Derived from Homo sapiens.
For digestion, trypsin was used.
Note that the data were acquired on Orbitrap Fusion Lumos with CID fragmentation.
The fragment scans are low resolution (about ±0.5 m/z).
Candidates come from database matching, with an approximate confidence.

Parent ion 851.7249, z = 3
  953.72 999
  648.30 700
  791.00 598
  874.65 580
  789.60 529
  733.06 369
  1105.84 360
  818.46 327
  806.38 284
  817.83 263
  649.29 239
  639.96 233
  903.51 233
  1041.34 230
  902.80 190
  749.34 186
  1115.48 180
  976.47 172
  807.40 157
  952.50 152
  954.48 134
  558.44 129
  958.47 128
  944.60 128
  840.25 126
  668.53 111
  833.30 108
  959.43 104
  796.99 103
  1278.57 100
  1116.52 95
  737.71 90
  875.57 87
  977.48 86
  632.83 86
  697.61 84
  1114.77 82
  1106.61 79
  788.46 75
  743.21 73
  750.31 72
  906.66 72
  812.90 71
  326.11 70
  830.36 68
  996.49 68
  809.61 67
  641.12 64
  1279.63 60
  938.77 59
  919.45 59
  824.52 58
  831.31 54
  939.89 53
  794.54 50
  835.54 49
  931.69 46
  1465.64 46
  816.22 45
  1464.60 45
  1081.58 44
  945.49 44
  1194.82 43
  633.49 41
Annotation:
ion	m/z
y2	326.11
b7^2	558.44
b8^2	639.96
y5	648.30
y5 iso1	649.29
b10^2	733.06
y6	749.34
y6 iso1	750.31
b11^2	789.60
y7	806.38
b12^2	817.83
b5	824.52
b13^2	874.65
b14^2	902.80
y8	919.45
b15-H2O^2	944.60
b6	952.50
b15^2	953.72
y9-H2O	958.47
y9	976.47
y9 iso1	977.48
b18-H2O^2	1105.84
b18^2	1114.77
b7	1115.48
b7 iso1	1116.52
b19^2	1194.82
b8	1278.57
b8 iso1	1279.63
b10	1464.60
b10 iso1	1465.64
Possible peptides:
1) (tmt)-NYMDAQYYGEIGIGTPPQC(cam)F (prob. 99%)
PTMs: a TMT 6/10/11-plex tag on the N-terminus and carbamidomethylation on C19; Elemental formula: C112[13C]4H166N25[15N]O35S2; Monoisotopic mass: 2552.1555 Da; Precursor mass error: -1.0 ppm; Intensity explained: 64%; Bonds covered: 12 of 19; Taxon: Homo sapiens; Measured neutral mass: 2552.153 Da; Order taken from the database: N1-A5, G9-E10, P16-Q18